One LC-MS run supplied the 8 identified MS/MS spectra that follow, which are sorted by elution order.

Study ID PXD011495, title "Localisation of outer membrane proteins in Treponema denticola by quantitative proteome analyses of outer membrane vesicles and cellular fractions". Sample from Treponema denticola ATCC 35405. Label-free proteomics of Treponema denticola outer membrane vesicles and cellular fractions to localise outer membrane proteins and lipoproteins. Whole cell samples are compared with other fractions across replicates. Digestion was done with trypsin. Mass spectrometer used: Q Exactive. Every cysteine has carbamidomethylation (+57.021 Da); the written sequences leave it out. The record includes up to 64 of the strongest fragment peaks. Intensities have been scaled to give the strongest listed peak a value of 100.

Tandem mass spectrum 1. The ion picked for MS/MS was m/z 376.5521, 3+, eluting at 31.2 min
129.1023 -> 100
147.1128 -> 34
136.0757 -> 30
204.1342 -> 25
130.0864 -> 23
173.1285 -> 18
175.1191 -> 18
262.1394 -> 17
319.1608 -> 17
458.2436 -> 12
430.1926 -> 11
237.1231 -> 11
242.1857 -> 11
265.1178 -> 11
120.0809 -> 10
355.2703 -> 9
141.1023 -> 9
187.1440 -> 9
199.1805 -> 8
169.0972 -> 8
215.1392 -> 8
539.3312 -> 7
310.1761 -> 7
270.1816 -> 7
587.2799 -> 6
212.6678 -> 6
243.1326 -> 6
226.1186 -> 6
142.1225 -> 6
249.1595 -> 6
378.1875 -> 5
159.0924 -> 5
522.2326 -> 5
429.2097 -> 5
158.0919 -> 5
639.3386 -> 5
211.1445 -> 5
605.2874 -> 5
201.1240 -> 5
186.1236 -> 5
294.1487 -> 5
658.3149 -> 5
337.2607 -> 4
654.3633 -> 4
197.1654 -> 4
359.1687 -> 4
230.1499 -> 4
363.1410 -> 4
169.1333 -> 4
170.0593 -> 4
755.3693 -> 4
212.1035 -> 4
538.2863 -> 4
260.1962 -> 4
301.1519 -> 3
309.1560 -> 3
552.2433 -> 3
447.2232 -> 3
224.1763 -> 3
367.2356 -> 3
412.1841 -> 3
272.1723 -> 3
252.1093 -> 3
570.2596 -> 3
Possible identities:
#1 LKIPAGTQN[+0.9840]GK - 99%
Molecular formula: C49H86N14O16; Monoisotopic mass: 1126.6346 Da; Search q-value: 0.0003; Observed mass: 1126.634 Da
Ion assignments: 129.10: y1-H2O, 130.09: y1-NH3, 147.11: y1, 169.13: b3-H2O++, 186.12: y2-H2O, 204.13: y2, 224.18: b2-H2O, 226.12: int PAG, 242.19: b2, 301.15: y3-H2O, 319.16: y3, 337.26: b3-H2O, 355.27: b3, 378.19: y8-H2O++, 429.21: y4-H2O, 430.19: y4-NH3, 447.22: y4, 587.28: y6-H2O, 605.29: y6, 658.31: y7-H2O, 755.37: y8-H2O

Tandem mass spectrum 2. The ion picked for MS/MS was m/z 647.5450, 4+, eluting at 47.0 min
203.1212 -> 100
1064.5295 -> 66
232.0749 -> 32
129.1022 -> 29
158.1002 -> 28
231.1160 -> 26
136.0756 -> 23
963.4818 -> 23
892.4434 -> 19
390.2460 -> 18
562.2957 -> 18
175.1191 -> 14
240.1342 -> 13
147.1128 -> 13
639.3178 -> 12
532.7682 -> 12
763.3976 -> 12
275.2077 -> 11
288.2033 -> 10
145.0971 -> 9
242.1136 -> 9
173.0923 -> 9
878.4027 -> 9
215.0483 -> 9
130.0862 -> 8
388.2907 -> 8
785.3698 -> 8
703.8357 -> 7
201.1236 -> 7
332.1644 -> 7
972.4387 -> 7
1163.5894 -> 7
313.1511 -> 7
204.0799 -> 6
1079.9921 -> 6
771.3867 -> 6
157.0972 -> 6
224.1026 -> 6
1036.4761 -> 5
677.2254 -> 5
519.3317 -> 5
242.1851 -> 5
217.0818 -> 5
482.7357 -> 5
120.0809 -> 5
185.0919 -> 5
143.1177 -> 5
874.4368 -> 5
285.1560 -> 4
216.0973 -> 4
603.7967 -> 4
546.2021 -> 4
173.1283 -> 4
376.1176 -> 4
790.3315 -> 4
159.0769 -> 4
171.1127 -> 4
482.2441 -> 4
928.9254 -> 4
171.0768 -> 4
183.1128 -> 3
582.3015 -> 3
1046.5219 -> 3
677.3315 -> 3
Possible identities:
#1 ACVPSGASTGEYEALEMRDGDKSR selected as M+1 - 99%
Molecular formula: C104H168N32O41S2; Monoisotopic mass: 2585.1486 Da; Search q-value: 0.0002; Observed mass: 2586.151 Da (M+1 peak)
Ion assignments: 136.08: immonium Y, 175.12: y1, 204.08: a2, 216.10: int SGA, 224.10: int PSG-H2O, 232.07: b2, 242.11: int PSG, 313.15: int PSGA, 390.25: y3, 482.74: y8++, 562.30: y5, 603.80: y10++, 639.32: y11++, 703.84: y12++, 785.37: y13++, 878.40: y15++, 928.93: y16++, 972.44: y17++, 1036.48: y19++, 1079.99: y20++

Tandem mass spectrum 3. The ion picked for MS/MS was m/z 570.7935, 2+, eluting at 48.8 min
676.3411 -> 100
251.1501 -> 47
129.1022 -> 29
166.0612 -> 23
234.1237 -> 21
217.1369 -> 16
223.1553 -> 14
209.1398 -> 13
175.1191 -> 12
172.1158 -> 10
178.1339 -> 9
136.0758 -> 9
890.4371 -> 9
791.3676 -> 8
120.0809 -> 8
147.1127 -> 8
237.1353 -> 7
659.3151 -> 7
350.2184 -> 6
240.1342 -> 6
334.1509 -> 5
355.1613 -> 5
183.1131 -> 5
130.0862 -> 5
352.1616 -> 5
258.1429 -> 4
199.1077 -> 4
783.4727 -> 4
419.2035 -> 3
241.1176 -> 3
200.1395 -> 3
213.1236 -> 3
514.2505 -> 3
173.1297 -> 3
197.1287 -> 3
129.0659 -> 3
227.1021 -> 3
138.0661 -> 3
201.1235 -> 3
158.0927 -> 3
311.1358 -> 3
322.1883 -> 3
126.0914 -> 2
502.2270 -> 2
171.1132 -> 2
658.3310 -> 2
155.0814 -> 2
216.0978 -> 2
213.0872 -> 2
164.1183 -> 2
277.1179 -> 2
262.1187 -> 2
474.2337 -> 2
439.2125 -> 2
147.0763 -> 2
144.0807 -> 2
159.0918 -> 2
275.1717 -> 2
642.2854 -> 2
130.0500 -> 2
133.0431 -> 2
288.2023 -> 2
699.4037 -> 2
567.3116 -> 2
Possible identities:
#1 LHVDPE[+14.0157]NFR - 90%
Molecular formula: C51H77N15O15; Monoisotopic mass: 1139.5724 Da; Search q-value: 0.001; Observed mass: 1139.572 Da
Ion assignments: 120.08: immonium F, 158.09: y1-NH3, 175.12: y1, 209.14: int HV-CO, 213.09: int DP, 213.12: int PE[+14.0157]-CO, 223.16: a2, 234.12: int NF-CO, 237.14: int HV, 241.12: int PE[+14.0157], 251.15: b2, 262.12: int NF, 322.19: y2, 350.22: b3, 352.16: int HVD, 355.16: int PE[+14.0157]N, 419.20: y3-NH3, 502.23: int PE[+14.0157]NF, 514.25: y8++, 658.33: y5-H2O, 659.32: y5-NH3, 676.34: y5, 791.37: y6, 890.44: y7

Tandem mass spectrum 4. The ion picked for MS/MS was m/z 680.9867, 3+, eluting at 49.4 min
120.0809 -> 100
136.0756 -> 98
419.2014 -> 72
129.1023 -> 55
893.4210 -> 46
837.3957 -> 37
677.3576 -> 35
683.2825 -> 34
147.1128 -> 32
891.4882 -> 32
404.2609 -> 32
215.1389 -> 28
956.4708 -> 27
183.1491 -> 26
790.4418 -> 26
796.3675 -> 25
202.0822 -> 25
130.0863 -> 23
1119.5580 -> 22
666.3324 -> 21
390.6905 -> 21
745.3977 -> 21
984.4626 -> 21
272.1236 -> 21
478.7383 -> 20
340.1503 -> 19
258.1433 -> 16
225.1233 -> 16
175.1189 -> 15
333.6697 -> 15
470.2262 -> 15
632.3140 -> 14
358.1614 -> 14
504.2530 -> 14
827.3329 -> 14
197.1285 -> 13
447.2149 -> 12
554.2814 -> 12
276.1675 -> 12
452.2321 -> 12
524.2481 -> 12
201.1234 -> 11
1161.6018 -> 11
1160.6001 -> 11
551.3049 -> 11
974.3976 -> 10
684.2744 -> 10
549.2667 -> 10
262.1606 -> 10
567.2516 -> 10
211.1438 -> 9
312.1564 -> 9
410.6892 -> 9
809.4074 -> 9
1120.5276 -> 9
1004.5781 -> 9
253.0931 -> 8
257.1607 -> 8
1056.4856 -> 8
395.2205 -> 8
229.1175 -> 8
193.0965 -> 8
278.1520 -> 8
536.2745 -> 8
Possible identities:
#1 RTHGVDNGFYPLGSCTMK selected as M+1 - 99%
Molecular formula: C87H134N26O27S2; Monoisotopic mass: 2038.9353 Da; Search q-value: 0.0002; Observed mass: 2039.938 Da (M+1 peak)
Ion assignments: 120.08: immonium F, 129.10: y1-H2O, 130.09: y1-NH3, 136.08: immonium Y, 147.11: y1, 183.15: int PL-CO, 211.14: int PL, 258.14: int LGS, 272.12: int GVD, 278.15: y2, 333.67: b6++, 390.69: b7++, 410.69: b8-NH3++, 419.20: b8++, 447.21: y8++, 452.23: b4, 551.30: b5, 666.33: b6, 683.28: y6, 796.37: y7, 837.40: b8, 893.42: y8, 956.47: a9, 984.46: b9, 1056.49: y9

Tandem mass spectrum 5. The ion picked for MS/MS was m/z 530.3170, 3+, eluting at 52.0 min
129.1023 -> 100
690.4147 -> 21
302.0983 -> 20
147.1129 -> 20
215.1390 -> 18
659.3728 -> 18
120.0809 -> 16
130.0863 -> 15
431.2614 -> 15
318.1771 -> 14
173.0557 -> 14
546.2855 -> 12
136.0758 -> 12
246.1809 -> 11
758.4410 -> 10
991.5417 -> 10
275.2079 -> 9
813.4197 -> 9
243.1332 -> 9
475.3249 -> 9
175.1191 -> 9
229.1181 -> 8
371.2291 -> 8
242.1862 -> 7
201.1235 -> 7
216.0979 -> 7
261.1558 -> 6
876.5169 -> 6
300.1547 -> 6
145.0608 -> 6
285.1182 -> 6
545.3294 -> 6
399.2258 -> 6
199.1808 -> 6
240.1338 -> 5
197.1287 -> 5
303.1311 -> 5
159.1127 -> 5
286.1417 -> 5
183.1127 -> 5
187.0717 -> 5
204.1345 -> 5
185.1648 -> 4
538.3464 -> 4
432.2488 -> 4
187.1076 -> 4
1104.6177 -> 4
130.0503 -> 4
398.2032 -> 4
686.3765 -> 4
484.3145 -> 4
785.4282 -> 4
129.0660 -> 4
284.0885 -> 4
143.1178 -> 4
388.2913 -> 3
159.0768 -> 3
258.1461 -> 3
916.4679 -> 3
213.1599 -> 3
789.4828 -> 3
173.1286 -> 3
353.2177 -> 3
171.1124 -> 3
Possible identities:
#1 IKEIIDSVSQSLKK selected as M+1 - 99%
Molecular formula: C70H126N18O23; Monoisotopic mass: 1586.9243 Da; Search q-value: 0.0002; Observed mass: 1587.929 Da (M+1 peak)
Ion assignments: 129.10: y1-H2O, 130.09: y1-NH3, 147.11: y1, 242.19: b2, 275.21: y2, 285.12: int SQS-H2O, 303.13: int SQS, 353.22: b3-H2O, 371.23: b3, 388.29: y3, 475.32: y4, 484.31: b4, 690.41: y6, 789.48: y7, 876.52: y8, 991.54: y9, 1104.62: y10

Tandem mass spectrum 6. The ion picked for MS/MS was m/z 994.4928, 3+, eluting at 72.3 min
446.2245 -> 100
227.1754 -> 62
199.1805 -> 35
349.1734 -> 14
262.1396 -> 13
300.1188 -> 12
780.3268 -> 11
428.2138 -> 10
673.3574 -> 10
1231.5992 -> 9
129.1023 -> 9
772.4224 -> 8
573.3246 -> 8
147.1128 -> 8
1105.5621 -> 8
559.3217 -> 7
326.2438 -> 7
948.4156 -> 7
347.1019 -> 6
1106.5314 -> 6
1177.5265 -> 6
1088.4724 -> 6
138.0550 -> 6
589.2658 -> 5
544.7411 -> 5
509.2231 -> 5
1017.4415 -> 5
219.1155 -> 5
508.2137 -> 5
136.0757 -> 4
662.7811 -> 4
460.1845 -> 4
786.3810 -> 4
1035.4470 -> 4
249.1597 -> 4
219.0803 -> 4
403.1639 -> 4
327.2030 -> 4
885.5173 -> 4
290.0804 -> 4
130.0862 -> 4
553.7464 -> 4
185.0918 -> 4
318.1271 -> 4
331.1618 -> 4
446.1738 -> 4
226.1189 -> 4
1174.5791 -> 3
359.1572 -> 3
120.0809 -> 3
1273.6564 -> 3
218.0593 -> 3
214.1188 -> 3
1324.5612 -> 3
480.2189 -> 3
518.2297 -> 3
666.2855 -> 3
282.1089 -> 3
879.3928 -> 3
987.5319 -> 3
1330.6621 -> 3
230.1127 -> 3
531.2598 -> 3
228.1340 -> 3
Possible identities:
#1 ILVPDSAHGTNPASAAM[+15.9949]VGCEIVNIPSDK selected as M+2 - 99%
Molecular formula: C126H207N35O44S2; Monoisotopic mass: 2978.4478 Da; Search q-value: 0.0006; Observed mass: 2980.457 Da (M+2 peak)
Ion assignments: 129.10: y1-H2O, 130.09: y1-NH3, 147.11: y1, 185.09: int PS, 199.18: a2, 214.12: int VN, 218.06: int GC, 219.08: int AM[+15.9949], 227.18: b2, 228.13: int NI, 230.11: int ASA, 262.14: y2, 282.11: int PDS-H2O, 290.08: int CE, 300.12: int PDS, 326.24: b3, 327.20: int IVN, 331.16: y3-H2O, 347.10: int GCE, 349.17: y3, 403.16: int CEI, 428.21: y4-H2O, 446.17: int VGCE, 446.22: y4, 460.18: int GCEI, 508.21: int PDSAH, 673.36: y6, 772.42: y7, 1105.56: b11, 1174.58: y10, 1231.60: y11, 1273.66: b13, 1330.66: y12

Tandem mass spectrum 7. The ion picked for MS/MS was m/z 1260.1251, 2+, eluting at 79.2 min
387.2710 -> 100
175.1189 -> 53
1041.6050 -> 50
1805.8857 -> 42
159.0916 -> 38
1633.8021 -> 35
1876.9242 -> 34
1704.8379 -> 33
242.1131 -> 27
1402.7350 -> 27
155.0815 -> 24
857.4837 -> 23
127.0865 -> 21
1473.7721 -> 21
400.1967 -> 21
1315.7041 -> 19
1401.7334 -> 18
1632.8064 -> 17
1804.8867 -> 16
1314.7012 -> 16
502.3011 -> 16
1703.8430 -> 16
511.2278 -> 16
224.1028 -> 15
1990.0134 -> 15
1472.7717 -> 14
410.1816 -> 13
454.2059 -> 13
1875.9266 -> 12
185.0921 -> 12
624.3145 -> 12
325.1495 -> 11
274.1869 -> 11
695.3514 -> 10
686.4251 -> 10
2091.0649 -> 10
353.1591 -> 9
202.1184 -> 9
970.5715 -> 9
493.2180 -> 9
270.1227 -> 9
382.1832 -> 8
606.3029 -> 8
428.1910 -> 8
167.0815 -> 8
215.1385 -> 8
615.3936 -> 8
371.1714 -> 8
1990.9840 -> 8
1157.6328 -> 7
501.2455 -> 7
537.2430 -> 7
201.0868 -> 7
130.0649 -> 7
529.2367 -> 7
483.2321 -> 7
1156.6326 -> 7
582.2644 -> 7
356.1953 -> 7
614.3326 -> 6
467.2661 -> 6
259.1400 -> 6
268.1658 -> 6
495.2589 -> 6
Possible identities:
#1 GPSWTLATACASGTDALGNALDLVR selected as M+2 - 99%
Molecular formula: C107H173N31O37S; Monoisotopic mass: 2516.2329 Da; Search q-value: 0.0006; Observed mass: 2518.236 Da (M+2 peak)
Ion assignments: 127.09: a2, 155.08: b2, 159.09: immonium W, 167.08: int PS-H2O, 175.12: y1, 185.09: int PS, 215.14: int TL, 224.10: b3-H2O, 242.11: b3, 274.19: y2, 353.16: int PSW-H2O, 356.20: int ALGN, 371.17: int PSW, 387.27: y3, 400.20: a4, 410.18: b4-H2O, 428.19: b4, 501.25: a5, 502.30: y4, 511.23: b5-H2O, 529.24: b5, 624.31: b6-H2O, 686.43: y6, 695.35: b7-H2O, 857.48: y8, 970.57: y9, 1041.61: y10, 1156.63: y11, 1157.63: y11 isotope, 1314.70: y13, 1315.70: y13 isotope, 1401.73: y14, 1402.74: y14 isotope, 1472.77: y15, 1473.77: y15 isotope, 1632.81: y16, 1633.80: y16 isotope, 1703.84: y17, 1704.84: y17 isotope, 1804.89: y18, 1805.89: y18 isotope, 1875.93: y19, 1876.92: y19 isotope

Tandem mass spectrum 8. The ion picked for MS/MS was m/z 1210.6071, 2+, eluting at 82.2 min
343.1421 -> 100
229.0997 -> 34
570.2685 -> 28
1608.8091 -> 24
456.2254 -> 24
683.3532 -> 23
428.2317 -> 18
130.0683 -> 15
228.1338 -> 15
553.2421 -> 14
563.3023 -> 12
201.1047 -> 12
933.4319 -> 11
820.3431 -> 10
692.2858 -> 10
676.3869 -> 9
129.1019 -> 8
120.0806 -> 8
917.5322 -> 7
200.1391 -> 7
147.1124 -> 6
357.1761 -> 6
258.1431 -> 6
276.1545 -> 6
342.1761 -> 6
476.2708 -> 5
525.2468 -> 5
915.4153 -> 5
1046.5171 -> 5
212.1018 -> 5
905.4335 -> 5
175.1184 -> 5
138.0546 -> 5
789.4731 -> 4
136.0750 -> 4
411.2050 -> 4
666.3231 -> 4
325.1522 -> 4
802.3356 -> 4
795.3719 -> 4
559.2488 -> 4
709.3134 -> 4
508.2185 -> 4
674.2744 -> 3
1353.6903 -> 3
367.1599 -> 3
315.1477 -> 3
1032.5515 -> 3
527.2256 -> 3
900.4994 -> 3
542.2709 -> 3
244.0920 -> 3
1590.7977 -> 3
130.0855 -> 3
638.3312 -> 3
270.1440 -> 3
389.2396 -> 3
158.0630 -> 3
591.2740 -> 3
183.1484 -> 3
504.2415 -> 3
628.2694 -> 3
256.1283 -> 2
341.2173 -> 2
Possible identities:
#1 [+26.0157]-MANLNLEPGTSSFDQIISSIEK - 90%
Monoisotopic mass: 2419.1941 Da; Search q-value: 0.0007; Observed mass: 2419.200 Da
Ion assignments: 120.08: immonium F, 129.10: y1-H2O, 130.07: a1, 130.09: y1-NH3, 147.11: y1, 158.06: b1, 200.14: int NL-CO, 201.10: a2, 228.13: int NL, 229.10: b2, 244.09: int DQ, 256.13: int PGT, 258.14: y2-H2O, 276.15: y2, 315.15: a3, 341.22: int LNL, 342.18: int NLN, 343.14: b3, 357.18: int NLE, 389.24: y3, 428.23: a4, 456.23: b4, 476.27: y4, 504.24: int FDQI, 542.27: a5, 553.24: b5-NH3, 563.30: y5, 570.27: b5, 666.32: b6-NH3, 676.39: y6, 683.35: b6, 789.47: y7, 795.37: b7-NH3, 900.50: y8-NH3, 917.53: y8, 1032.55: y9, 1353.69: y12, 1590.80: y15-H2O, 1608.81: y15